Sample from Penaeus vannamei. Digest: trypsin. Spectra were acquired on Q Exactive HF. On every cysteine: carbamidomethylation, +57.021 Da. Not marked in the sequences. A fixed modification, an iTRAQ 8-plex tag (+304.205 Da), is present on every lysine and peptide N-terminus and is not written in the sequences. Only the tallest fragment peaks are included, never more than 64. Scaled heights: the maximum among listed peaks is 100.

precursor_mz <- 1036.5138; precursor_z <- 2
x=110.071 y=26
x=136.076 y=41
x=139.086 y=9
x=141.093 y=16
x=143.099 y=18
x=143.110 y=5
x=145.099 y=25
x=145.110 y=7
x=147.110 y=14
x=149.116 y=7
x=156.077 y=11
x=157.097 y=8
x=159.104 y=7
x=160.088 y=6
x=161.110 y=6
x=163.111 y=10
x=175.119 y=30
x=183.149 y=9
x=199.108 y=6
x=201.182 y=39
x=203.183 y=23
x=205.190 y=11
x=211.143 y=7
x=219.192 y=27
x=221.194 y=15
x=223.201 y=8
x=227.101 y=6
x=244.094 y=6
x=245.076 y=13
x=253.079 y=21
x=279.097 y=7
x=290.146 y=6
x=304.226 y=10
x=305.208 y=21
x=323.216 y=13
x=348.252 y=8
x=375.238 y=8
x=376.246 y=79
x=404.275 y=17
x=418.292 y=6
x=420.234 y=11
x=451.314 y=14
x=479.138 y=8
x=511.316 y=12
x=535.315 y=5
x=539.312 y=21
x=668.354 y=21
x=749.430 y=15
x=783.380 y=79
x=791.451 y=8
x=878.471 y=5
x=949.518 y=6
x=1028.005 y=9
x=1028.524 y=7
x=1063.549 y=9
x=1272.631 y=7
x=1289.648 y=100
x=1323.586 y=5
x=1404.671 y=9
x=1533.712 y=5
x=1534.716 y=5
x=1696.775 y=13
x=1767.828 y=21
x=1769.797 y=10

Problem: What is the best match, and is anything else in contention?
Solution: {"AYEDPENAEFLNSIR": "99%"}

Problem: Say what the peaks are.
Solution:
- y11, 1289.648
- b4, 783.380
- b1, 376.246
- imm Y, 136.076
- y1, 175.119
- b2, 539.312
- b3, 668.354
- y6, 749.430
- int. ED, 245.076
- y14, 1696.775
- a2, 511.316
- y12, 1404.671
- precursor-NH3++, 1028.005
- y9, 1063.549
- y3, 375.238
- a1, 348.252
- int. EN, 244.094
- int. PE, 227.101
- int. PE-CO, 199.108
- y13 iso1, 1534.716
- b9, 1323.586
- y13, 1533.712
- y7, 878.471

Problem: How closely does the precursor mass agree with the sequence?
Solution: The error is -1.7 ppm, given a calculated m/z of 1036.5155.

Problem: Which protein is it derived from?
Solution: Uncharacterized protein (C7M84_010929, A0A423T2L2), residues 197 to 211 (shared; other genes: 1).

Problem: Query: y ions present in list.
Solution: y1, y3, y6, y7, y9, y11, y12, y13 and y14.

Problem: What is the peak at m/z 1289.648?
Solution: Ion y11 is the peak at m/z 1289.648: the last 11 residues (PENAEFLNSIR), charge 1+.